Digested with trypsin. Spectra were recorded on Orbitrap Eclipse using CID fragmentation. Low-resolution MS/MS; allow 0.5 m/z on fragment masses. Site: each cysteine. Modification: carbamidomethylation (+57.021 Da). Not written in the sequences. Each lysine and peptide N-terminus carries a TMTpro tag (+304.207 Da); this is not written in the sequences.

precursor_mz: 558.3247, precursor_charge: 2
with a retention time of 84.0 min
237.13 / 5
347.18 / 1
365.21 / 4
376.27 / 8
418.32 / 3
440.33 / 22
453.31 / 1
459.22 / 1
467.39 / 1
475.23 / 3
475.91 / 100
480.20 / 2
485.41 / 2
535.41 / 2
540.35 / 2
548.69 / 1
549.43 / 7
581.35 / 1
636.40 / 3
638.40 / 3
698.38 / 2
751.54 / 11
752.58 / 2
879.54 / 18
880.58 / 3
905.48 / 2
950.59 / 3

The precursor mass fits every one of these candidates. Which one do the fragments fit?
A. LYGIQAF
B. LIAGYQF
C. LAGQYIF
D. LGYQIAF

LYGIQAF, choice A. Matched ions (b and y): 10 for A, 3 for B, 3 for C and 7 for D.

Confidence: near certain, 99%
Peak annotations: 237.13 [y2 +AF] | 365.21 [y3 +Q] | 698.38 [y6 +YGI] | 418.32 [b1 +L] | 581.35 [b2 +Y] | 638.40 [b3 +G] | 751.54 [b4 +I] | 879.54 [b5 +Q] | 950.59 [b6 +A] | 347.18 [y3-H2O] | 549.43 [parent-H2O++] | 752.58 [b4 M+1] | 880.58 [b5 M+1]